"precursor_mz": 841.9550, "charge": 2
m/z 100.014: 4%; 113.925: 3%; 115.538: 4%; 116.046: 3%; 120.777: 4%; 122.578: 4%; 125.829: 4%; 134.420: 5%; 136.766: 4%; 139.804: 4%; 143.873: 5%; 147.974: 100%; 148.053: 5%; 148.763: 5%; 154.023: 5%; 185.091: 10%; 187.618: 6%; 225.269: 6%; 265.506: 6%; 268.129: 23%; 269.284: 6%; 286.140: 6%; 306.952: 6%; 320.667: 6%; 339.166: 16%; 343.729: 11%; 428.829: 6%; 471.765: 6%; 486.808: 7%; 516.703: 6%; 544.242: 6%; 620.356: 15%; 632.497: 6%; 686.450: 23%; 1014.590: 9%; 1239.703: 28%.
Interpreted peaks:
b2+ 185.091
b3-H2O+ 268.129
b3+ 286.140
b4-H2O+ 339.166
y11++ 620.356
y4+ 686.450
y8+ 1014.590
y11+ 1239.703
Peptide matches: {"(+42.01)-AATASPGAGGVDGK(+229.16)PR": 0.90}
Elemental formula: C68[13C]4H120N21[15N]O24
Calculated mass: 1681.8950 Da
Error: +0.2 ppm
Intensity explained: 35%
Bonds covered: 5 of 15
Source protein: Mitochondrial 2-oxoglutarate/malate carrier protein (SLC25A11, A0A8C0P6K8)
Position in protein: 2-17
Organism: Canis lupus

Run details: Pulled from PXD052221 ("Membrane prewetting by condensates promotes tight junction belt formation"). This sample is of Canis lupus familiaris origin. Recorded for this sample: strain: MDCK-II. Proteolysis: trypsin. Spectrometer: Orbitrap Fusion Lumos.